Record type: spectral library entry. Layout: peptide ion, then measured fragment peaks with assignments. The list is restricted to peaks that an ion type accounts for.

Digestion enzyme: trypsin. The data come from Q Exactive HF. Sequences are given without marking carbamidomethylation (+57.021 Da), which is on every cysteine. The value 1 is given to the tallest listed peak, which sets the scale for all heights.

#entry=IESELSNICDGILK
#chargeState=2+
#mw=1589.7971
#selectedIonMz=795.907
MZ;Abund;Ion
129.102;0.426;y1-H2O
130.086;0.100;y1-NH3
143.118;0.068;GI-CO internal
147.113;0.240;y1
171.113;0.069;GI internal
173.129;0.060;LS-CO internal
183.113;0.051;LS-H2O internal
189.087;0.088;ES-CO internal
199.070;0.098;ES-H2O internal
201.123;0.096;LS internal
215.139;0.902;a2
217.082;0.345;ES internal
225.123;0.051;b2-H2O
228.134;0.055;NI internal
243.134;0.760;b2
260.197;0.276;y2
312.154;0.171;b3-H2O
328.114;0.102;ESE-H2O internal
330.165;0.352;b3
346.123;0.122;ESE internal
430.301;0.338;y4
431.213;0.073;a4
441.198;0.195;b4-H2O
446.170;0.067;ICDG internal
459.208;0.218;b4
545.333;0.133;y5
554.284;0.047;b5-H2O
705.359;0.520;y6
755.360;0.052;b7-H2O
818.443;0.247;y7
932.485;0.333;y8
1002.490;0.058;y9-NH3
1019.518;1.000;y9
1132.603;0.407;y10
1261.649;0.109;y11
1348.679;0.563;y12
1477.708;0.059;y13
ID confidence: 0.99

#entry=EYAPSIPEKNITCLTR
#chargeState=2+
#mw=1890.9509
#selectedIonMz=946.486
MZ;Abund;Ion
136.076;0.014;imm(Y)
157.096;0.014;PS-CO internal
167.082;0.087;PS-H2O internal
175.119;0.053;y1
185.092;0.094;PS internal
199.107;0.013;PE-CO internal
227.102;0.014;PE internal
238.119;0.020;APS-H2O internal
256.129;0.017;APS internal
265.117;0.108;a2
275.103;0.052;b2-H2O
276.166;0.012;y2
280.165;0.115;PSI-H2O internal
293.112;0.129;b2
298.175;0.059;PSI internal
346.139;0.054;b3-H2O
355.198;0.015;PEK internal
364.150;0.071;b3
503.283;0.013;y8 2+
530.225;0.064;b5-H2O
548.232;0.015;b5
607.819;0.014;y10-NH3 2+
616.326;0.201;y10 2+
633.327;0.015;a6
643.307;0.066;b6-H2O
650.327;0.046;y5
661.317;0.038;b6
672.869;0.045;y11 2+
763.412;0.014;y6
764.910;0.413;y13 2+
800.427;0.104;y14 2+
877.451;0.072;y7
937.473;0.123;precursor-H2O 2+
1005.553;0.063;y8
1134.588;0.015;y9
1214.629;0.033;y10-NH3
1231.646;1.000;y10
1344.735;0.043;y11
1431.759;0.032;y12
1528.817;0.153;y13
1599.870;0.011;y14
ID confidence: 0.99